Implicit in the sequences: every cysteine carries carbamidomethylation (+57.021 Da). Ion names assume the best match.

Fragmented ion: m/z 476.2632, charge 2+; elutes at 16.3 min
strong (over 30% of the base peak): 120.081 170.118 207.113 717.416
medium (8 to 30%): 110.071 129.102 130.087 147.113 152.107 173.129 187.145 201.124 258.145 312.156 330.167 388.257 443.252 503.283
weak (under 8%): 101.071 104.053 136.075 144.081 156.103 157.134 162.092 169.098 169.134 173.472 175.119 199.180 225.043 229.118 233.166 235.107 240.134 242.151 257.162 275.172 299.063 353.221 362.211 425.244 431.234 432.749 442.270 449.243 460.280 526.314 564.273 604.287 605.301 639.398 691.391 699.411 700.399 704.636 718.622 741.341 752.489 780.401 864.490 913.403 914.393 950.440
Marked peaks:
m/z 147.11: y1 +K
m/z 275.17: y2 +Q
m/z 388.26: y3 +L
m/z 503.28: y4 +D
m/z 717.42: y5 +K[hydroxyisobutyryl]
m/z 864.49: y6 +F
m/z 432.75: y6 2+
m/z 235.11: b2 +SF
m/z 449.24: b3 +K[hydroxyisobutyryl]
m/z 564.27: b4 +D
m/z 129.10: y1-H2O
m/z 130.09: y1-NH3
m/z 257.16: y2-H2O
m/z 258.15: y2-NH3
m/z 699.41: y5-H2O
m/z 700.40: y5-NH3
m/z 431.23: b3-H2O
m/z 330.17: b5-H2O 2+
m/z 207.11: a2
m/z 201.12: DL-CO internal
m/z 229.12: DL internal
m/z 242.15: LQ internal
m/z 362.21: FK[hydroxyisobutyryl] internal
m/z 443.25: K[hydroxyisobutyryl]DL internal
m/z 101.07: immonium Q
m/z 120.08: immonium F
Call: SFK[hydroxyisobutyryl]DLQK (prob. 90%)
Modifications: hydroxyisobutyrylation on K3 | Explained intensity: 62% | Bond coverage: 6 of 6 | Neutral mass: 950.512 Da | Stretches of unproven order: none

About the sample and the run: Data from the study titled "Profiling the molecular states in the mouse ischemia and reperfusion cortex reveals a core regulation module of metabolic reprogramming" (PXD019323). The biological source of the sample is Mus musculus. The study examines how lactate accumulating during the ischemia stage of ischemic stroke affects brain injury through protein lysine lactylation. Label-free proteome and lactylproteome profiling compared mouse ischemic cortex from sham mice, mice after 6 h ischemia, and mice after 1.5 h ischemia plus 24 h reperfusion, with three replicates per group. Protease for the digest: trypsin. Mass spectrometer Q Exactive Plus, fragmentation HCD.